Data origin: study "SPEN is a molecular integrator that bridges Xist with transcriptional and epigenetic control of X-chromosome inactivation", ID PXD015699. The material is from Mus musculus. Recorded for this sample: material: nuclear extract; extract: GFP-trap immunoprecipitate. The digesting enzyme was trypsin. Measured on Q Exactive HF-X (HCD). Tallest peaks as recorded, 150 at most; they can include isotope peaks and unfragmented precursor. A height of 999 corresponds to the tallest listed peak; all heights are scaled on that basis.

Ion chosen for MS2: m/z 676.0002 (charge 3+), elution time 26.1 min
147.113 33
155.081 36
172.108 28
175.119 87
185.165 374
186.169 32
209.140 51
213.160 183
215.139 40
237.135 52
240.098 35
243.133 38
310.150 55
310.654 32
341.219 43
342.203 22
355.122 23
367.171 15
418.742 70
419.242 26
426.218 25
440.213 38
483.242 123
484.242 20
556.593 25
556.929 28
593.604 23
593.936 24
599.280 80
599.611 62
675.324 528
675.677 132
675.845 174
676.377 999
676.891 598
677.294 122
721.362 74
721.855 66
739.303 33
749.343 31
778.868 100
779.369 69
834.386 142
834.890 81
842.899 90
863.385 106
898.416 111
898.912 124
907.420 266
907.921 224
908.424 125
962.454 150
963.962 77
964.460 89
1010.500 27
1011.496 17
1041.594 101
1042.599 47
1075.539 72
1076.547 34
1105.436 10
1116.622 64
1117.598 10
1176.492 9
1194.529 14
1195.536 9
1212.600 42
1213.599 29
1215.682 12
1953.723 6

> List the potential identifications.
VLEQDTQHIVNEHGHNR [0.99]

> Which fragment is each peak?
185.165 is a2; 907.420 is y15^2+; 907.921 is y15^2+ isotope; 213.160 is b2; 962.454 is y8; 834.386 is y14-17^2+; 908.424 is y15^2+ 2nd isotope; 898.912 is y15-18^2+ isotope; 483.242 is y4; 898.416 is y15-18^2+; 863.385 is y7; 778.868 is y13^2+; 842.899 is y14^2+; 964.460 is y16^2+ isotope; 175.119 is y1; 834.890 is y14-17^2+ isotope; 963.962 is y16^2+; 721.362 is y12^2+; 1075.539 is y9; 779.369 is y13^2+ isotope; 1212.600 is y10; 215.139 is int. LE-28; 243.133 is int. LE; 1076.547 is y9 isotope; 186.169 is a2 isotope; 749.343 is y6; 1213.599 is y10 isotope; 426.218 is y3; 342.203 is b3; 484.242 is y4 isotope; 367.171 is int. TQH

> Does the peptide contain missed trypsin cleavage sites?
None present.

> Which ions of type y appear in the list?
y1, y3, y4, y6, y7, y8, y9, y10, y12, y13, y14, y15 and y16.